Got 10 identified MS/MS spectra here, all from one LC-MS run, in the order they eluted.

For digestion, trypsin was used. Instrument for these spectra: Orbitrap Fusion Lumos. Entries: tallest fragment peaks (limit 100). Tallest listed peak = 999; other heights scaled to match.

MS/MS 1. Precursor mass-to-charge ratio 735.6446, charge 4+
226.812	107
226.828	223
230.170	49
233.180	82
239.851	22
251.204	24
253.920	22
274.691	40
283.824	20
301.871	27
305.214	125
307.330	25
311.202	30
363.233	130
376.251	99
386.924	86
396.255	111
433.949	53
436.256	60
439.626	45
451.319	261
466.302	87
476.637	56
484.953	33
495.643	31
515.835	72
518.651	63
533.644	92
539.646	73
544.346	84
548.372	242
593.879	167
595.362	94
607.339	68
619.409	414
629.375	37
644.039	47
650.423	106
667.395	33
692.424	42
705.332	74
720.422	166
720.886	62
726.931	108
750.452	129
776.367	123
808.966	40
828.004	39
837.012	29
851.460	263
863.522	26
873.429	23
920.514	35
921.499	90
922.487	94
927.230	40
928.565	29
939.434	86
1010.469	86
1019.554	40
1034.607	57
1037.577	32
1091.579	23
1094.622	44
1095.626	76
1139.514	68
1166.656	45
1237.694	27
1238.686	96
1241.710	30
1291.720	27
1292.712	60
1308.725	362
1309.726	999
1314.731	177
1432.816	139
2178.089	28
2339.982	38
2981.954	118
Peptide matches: {"(tmtpro)-GK(tmtpro)HVGVLQGSTQEAYANETWR": "near certain, 99%"}
Calculated mass: 2938.5546 Da
Cleavages seen: 14 of 20
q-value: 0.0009
Order not fixed by the main ion series: G1-H3, S10-T11, N17-W20
What each peak is:
m/z 305.21: cleaved tag
m/z 311.20: b3^3
m/z 363.23: b5^3
m/z 396.26: b6^3
m/z 433.95: b7^3
m/z 466.30: b3^2
m/z 476.64: b8^3
m/z 495.64: b9^3
m/z 515.84: b4^2
m/z 544.35: b5^2
m/z 593.88: b6^2
m/z 644.04: b13^3
m/z 650.42: b7^2
m/z 705.33: y5
m/z 776.37: y6
m/z 828.00: b11-H2O^2
m/z 837.01: b11^2
m/z 922.49: b20^3
m/z 939.43: y7
m/z 1010.47: y8
m/z 1139.51: y9

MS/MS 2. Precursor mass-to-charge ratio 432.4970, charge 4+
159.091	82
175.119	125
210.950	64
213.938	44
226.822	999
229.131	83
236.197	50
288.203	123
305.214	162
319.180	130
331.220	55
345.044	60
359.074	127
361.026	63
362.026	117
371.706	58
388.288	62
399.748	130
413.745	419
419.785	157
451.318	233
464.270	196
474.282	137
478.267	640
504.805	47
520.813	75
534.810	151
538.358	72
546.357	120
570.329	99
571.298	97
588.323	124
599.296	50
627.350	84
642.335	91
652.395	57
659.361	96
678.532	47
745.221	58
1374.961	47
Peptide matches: {"(tmtpro)-ERVHELANWLR": "near certain, 99%"}
Calculated mass: 1725.9599 Da
Cleavages seen: 7 of 10
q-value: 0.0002
Order not fixed by the main ion series: E1-H4
What each peak is:
m/z 159.09: immonium W
m/z 175.12: y1
m/z 229.13: y3-NH3^2
m/z 288.20: y2
m/z 305.21: cleaved tag
m/z 319.18: b5^3
m/z 413.75: b4^2
m/z 474.28: y3
m/z 478.27: b5^2
m/z 534.81: b6^2
m/z 570.33: b7^2
m/z 571.30: y4-NH3
m/z 588.32: y4
m/z 627.35: b8^2
m/z 642.34: y5-NH3
m/z 659.36: y5

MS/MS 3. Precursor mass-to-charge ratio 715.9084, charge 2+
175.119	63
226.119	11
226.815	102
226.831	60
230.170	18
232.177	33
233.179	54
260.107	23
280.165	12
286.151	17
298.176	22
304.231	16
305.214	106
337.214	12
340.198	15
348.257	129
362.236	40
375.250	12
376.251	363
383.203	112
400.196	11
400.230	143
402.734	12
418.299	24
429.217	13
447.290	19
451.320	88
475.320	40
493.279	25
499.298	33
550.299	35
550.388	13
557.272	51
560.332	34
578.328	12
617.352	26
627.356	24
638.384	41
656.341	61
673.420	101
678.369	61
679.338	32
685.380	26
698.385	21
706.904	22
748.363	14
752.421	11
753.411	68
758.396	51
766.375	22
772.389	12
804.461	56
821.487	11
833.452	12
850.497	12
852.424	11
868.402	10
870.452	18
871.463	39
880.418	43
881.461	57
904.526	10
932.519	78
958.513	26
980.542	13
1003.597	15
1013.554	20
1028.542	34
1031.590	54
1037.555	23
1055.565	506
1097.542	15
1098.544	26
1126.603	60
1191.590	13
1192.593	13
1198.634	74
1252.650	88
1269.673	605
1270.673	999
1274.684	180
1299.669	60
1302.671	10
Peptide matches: {"(tmtpro)-APSIMQVPGAR": "near certain, 99%"}
Calculated mass: 1429.8036 Da
Cleavages seen: 8 of 10
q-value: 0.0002
Order not fixed by the main ion series: P8-A10
What each peak is:
m/z 175.12: y1
m/z 226.12: int PGA
m/z 280.17: int PSI-H2O
m/z 286.15: y3-NH3
m/z 298.18: int PSI
m/z 305.21: cleaved tag
m/z 348.26: a1
m/z 376.25: b1
m/z 383.20: y4-NH3
m/z 400.23: y4
m/z 429.22: int PSIM
m/z 499.30: y5
m/z 557.27: int PSIMQ
m/z 560.33: b3
m/z 627.36: y6
m/z 656.34: int PSIMQV
m/z 673.42: b4
m/z 706.90: precursor-H2O^2
m/z 758.40: y7
m/z 804.46: b5
m/z 904.53: a6
m/z 932.52: b6
m/z 958.51: y9
m/z 1003.60: a7
m/z 1031.59: b7
m/z 1037.56: y10-H2O
m/z 1055.57: y10
Likely interfering peptide: (tmtpro)-LYGNLDK(tmtpro) (2+, m/z 715.93): y1 451.32, b3 638.38, b4 752.42, y5 850.50, b6 980.54, y6 1013.55

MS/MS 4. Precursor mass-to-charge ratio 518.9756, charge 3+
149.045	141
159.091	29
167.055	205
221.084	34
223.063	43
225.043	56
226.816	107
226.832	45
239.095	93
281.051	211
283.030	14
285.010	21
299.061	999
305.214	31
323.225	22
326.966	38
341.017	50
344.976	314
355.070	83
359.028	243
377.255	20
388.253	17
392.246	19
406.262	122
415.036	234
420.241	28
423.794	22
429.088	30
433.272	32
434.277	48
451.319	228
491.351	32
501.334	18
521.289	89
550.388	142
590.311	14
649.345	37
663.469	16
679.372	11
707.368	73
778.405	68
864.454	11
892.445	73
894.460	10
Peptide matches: {"(tmtpro)-SEWANLVK(tmtpro)": "near certain, 99%"}
Calculated mass: 1553.9063 Da
Cleavages seen: 7 of 7
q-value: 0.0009
Order not fixed by the main ion series: none
What each peak is:
m/z 159.09: immonium W
m/z 305.21: cleaved tag
m/z 392.25: b1
m/z 451.32: y1
m/z 521.29: b2
m/z 550.39: y2
m/z 663.47: y3
m/z 679.37: a3
m/z 707.37: b3
m/z 778.41: b4
m/z 864.45: a5
m/z 892.45: b5

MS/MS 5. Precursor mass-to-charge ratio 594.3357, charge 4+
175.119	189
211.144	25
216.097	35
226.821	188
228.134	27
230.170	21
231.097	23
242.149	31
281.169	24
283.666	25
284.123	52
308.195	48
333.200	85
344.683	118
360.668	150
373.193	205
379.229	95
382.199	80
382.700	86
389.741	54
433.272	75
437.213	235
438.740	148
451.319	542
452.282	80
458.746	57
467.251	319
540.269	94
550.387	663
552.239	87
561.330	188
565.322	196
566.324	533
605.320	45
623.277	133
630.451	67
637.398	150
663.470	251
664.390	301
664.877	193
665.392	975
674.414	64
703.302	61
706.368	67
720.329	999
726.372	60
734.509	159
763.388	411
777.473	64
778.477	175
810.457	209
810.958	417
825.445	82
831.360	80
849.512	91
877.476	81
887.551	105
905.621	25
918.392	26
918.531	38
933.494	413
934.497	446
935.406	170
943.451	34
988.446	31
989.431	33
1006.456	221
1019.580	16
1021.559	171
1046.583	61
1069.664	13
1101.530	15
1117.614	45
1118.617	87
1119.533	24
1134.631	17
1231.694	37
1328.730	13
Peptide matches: {"(tmtpro)-QQLTEAAPPLPVVSVPHMR": "very likely, 90%"}
Calculated mass: 2373.3163 Da
Cleavages seen: 10 of 18
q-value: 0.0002
Order not fixed by the main ion series: T4-A7, P9-L10, P11-V12, S14-V15, P16-M18
What each peak is:
m/z 175.12: y1
m/z 433.27: b1
m/z 540.27: y4
m/z 561.33: b2
m/z 664.88: y12^2
m/z 674.41: b3
m/z 726.37: y6
m/z 825.45: y7
m/z 1021.56: y9
m/z 1046.58: b7
m/z 1117.61: y10-NH3
m/z 1231.69: y11
Likely interfering peptide: (tmtpro)-FNVLASQPADFDR (3+, m/z 595.31): y3 437.21, y4 552.24, b2 566.32, y5 623.28, b3 665.39, y6 720.33, b4 778.48, b5 849.51, y9 1006.46, y10 1119.53

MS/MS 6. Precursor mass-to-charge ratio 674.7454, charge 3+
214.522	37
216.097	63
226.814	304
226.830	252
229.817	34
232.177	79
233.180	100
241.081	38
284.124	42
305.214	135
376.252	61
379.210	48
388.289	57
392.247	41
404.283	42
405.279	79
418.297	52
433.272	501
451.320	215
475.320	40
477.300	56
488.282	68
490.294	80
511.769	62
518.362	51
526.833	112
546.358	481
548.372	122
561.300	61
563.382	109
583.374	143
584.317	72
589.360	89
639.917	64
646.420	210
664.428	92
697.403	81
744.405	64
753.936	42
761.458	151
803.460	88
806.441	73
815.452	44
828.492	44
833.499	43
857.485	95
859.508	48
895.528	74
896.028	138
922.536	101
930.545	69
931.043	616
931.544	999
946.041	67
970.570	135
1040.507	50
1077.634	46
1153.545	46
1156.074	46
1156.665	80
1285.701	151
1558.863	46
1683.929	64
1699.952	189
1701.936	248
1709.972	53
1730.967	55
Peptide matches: {"(tmtpro)-K(tmtpro)ESVILNEVLNR": "very likely, 90%"}
Calculated mass: 2021.2130 Da
Cleavages seen: 7 of 11
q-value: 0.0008
Order not fixed by the main ion series: N7-E8, V9-R12
What each peak is:
m/z 305.21: cleaved tag
m/z 477.30: b3^2
m/z 526.83: b4^2
m/z 583.37: b5^2
m/z 639.92: b6^2
m/z 744.41: y6
m/z 761.46: b8^2
m/z 857.49: y7
m/z 970.57: y8
m/z 1156.67: y10
m/z 1285.70: y11

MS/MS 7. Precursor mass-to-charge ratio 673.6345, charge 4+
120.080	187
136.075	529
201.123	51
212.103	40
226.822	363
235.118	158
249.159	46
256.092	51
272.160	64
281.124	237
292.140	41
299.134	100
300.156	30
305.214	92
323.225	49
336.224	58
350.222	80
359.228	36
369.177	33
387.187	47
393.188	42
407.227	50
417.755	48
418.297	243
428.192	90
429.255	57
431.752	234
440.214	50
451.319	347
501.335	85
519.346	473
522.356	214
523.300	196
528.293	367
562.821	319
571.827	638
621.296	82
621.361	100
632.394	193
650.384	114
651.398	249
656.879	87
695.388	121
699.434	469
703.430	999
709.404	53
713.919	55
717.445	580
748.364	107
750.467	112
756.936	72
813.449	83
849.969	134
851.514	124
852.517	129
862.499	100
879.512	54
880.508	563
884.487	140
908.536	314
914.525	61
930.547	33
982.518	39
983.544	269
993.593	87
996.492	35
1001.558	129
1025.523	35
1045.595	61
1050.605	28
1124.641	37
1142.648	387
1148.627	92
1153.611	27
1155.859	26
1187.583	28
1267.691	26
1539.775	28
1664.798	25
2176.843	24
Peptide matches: {"(tmtpro)-LTPTYLGESIAVPHGTVEAK(tmtpro)": "near certain, 99%"}
Calculated mass: 2690.5140 Da
Cleavages seen: 17 of 19
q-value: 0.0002
Order not fixed by the main ion series: P3-T4, S9-I10
What each peak is:
m/z 136.08: immonium Y
m/z 201.12: int SI
m/z 235.12: int PH
m/z 272.16: int SIA
m/z 292.14: int PHG
m/z 300.16: int TPT
m/z 305.21: cleaved tag
m/z 387.19: int LGES
m/z 393.19: int PHGT
m/z 418.30: b1
m/z 451.32: y1
m/z 501.34: b2-H2O
m/z 519.35: b2
m/z 522.36: y2
m/z 523.30: y7^2
m/z 562.82: y8-H2O^2
m/z 571.83: y8^2
m/z 621.30: int PHGTVE
m/z 621.36: y9^2
m/z 651.40: y3
m/z 656.88: y10^2
m/z 699.43: b4-H2O
m/z 717.45: b4
m/z 750.47: y4
m/z 756.94: y12^2
m/z 849.97: y14^2
m/z 851.51: y5
m/z 852.52: a5
m/z 862.50: b5-H2O
m/z 880.51: b5
m/z 908.54: y6
m/z 993.59: b6
m/z 1045.60: y7
m/z 1050.61: b7
m/z 1124.64: y8-H2O
m/z 1142.65: y8

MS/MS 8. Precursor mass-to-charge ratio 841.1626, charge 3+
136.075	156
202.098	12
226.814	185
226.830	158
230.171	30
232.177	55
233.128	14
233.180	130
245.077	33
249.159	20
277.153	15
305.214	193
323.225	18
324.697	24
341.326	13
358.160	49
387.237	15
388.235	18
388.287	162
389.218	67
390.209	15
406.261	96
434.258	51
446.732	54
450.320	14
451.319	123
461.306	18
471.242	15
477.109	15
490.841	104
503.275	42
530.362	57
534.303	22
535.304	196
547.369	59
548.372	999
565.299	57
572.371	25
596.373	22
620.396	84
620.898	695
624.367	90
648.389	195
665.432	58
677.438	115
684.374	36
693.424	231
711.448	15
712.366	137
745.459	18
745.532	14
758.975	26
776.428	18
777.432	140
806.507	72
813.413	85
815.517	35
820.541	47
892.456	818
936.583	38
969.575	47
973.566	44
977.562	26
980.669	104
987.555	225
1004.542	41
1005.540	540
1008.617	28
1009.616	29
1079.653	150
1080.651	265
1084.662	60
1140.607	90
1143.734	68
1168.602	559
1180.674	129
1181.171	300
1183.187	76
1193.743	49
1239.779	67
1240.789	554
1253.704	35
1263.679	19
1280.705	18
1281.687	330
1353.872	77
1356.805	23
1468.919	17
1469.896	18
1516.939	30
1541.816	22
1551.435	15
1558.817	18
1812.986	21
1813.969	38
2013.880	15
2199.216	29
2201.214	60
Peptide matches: {"(tmtpro)-TELEDLYLPYK(tmtpro)PK(tmtpro)": "near certain, 99%"}
Calculated mass: 2520.4661 Da
Cleavages seen: 12 of 12
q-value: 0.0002
Order not fixed by the main ion series: none
What each peak is:
m/z 136.08: immonium Y
m/z 245.08: int ED
m/z 249.16: int LY-CO
m/z 277.15: int LY
m/z 305.21: cleaved tag
m/z 358.16: int LED
m/z 406.26: b1
m/z 451.32: y1
m/z 471.24: int LEDL
m/z 490.84: y3^2
m/z 530.36: y2-H2O
m/z 535.30: b2
m/z 548.37: y2
m/z 572.37: y4^2
m/z 596.37: int YK(tmtpro)
m/z 620.40: a3
m/z 620.90: y5^2
m/z 648.39: b3
m/z 677.44: y6^2
m/z 693.42: int PYK(tmtpro)
m/z 758.98: y7^2
m/z 777.43: b4
m/z 806.51: int LPYK(tmtpro)
m/z 815.52: y8^2
m/z 892.46: b5
m/z 980.67: y3
m/z 987.56: b11^2
m/z 1005.54: b6
m/z 1140.61: a7
m/z 1143.73: y4
m/z 1168.60: b7
m/z 1240.79: y5
m/z 1263.68: b8-H2O
m/z 1281.69: b8
m/z 1353.87: y6
m/z 1516.94: y7
m/z 1541.82: b10

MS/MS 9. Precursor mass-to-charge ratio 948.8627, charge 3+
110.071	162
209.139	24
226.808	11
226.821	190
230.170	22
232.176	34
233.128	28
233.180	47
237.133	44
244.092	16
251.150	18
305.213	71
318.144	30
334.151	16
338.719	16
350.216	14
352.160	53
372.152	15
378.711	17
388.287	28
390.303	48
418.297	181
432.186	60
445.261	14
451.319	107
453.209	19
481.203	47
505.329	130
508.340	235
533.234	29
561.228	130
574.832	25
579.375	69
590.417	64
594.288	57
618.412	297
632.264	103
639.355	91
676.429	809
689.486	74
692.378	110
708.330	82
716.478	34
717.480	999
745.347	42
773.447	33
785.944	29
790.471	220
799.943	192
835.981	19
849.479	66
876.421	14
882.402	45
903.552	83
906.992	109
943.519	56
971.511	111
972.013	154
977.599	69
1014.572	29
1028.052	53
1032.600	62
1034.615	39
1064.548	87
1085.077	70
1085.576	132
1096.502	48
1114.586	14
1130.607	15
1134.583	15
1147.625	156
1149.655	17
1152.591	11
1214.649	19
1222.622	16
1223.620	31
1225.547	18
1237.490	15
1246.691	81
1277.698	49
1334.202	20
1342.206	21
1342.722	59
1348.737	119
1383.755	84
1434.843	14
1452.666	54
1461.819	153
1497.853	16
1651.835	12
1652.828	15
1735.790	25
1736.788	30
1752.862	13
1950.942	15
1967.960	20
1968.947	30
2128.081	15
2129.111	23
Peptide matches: {"(tmtpro)-LSLVPYGNEAIHVDELNPAGK(tmtpro)": "near certain, 99%"}
Calculated mass: 2843.5678 Da
Cleavages seen: 18 of 20
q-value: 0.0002
Order not fixed by the main ion series: P5-Y6, N8-E9
What each peak is:
m/z 110.07: immonium H
m/z 209.14: int HV-CO
m/z 237.13: int HV
m/z 244.09: int NE
m/z 251.15: int IH
m/z 305.21: cleaved tag
m/z 318.14: int PYG
m/z 338.72: y4^2
m/z 350.22: int IHV
m/z 352.16: int HVD
m/z 372.15: int GNEA
m/z 390.30: a1
m/z 418.30: b1
m/z 432.19: int PYGN
m/z 451.32: y1
m/z 481.20: int HVDE
m/z 505.33: b2
m/z 508.34: y2
m/z 561.23: int PYGNE
m/z 579.38: y3
m/z 590.42: a3
m/z 618.41: b3
m/z 632.26: int PYGNEA
m/z 676.43: y4
m/z 689.49: a4
m/z 692.38: y10^2
m/z 717.48: b4
m/z 773.45: y5-NH3
m/z 790.47: y5
m/z 799.94: b12^2
m/z 849.48: b13^2
m/z 903.55: y6
m/z 906.99: b14^2
m/z 971.51: b15^2
m/z 972.01: b15^2 iso1
m/z 977.60: b6
m/z 1028.05: b16^2
m/z 1032.60: y7
m/z 1034.62: b7
m/z 1064.55: y17^2
m/z 1085.08: b17^2
m/z 1085.58: b17^2 iso1
m/z 1130.61: y8-NH3
m/z 1147.63: y8
m/z 1246.69: y9
m/z 1277.70: b9
m/z 1348.74: b10
m/z 1383.76: y10
m/z 1461.82: b11
m/z 2128.08: y17

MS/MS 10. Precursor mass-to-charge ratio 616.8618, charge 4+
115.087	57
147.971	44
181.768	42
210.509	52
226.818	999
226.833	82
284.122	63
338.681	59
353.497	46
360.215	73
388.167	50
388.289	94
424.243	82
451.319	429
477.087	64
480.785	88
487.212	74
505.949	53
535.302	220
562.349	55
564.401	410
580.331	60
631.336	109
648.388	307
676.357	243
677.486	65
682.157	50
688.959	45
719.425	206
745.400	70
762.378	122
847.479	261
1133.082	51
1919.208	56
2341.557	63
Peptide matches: {"(tmtpro)-TELAQLQASAEQAAALLK(tmtpro)": "very likely, 90%"}
Calculated mass: 2463.4194 Da
Cleavages seen: 7 of 17
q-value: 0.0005
Order not fixed by the main ion series: T1-E2, L6-A15
What each peak is:
m/z 451.32: y1
m/z 535.30: b2
m/z 564.40: y2
m/z 648.39: b3
m/z 677.49: y3
m/z 719.43: b4
m/z 847.48: b5